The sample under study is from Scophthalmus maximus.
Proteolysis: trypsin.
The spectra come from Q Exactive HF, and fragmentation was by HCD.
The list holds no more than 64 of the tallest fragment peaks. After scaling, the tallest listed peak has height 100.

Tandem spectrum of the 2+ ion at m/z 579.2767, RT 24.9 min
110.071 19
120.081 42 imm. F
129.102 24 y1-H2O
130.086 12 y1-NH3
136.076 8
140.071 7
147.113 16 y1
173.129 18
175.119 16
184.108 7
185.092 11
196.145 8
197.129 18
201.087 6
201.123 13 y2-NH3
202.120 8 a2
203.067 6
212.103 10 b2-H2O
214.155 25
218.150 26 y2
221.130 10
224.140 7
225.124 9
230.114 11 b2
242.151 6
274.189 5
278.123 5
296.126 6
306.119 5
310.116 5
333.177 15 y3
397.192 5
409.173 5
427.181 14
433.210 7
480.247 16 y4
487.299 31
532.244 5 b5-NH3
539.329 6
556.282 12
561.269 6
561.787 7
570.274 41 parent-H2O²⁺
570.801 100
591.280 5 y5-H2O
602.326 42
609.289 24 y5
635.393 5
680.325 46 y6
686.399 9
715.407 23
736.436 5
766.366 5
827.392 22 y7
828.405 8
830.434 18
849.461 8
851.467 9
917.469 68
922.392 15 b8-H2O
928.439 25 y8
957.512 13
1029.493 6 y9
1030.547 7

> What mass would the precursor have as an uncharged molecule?
Taking the proton mass 1.00728 off the m/z and then multiplying by 2 gives 1156.539 Da.

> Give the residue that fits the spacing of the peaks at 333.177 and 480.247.
For a gap of 147.070, the match is phenylalanine (F), with residue mass 147.068.

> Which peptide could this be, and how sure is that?
QTTFAEFDAK (confidence 99%)
Probable co-eluting peptide: QLSDLDGGVVR, charge 2, m/z 579.81; its peaks: y1 at 175.119, b2 at 242.151, y2 at 274.189, y5 at 487.299, y6 at 602.326, y7 at 715.407, y8 at 830.434, y9 at 917.469, y10 at 1030.547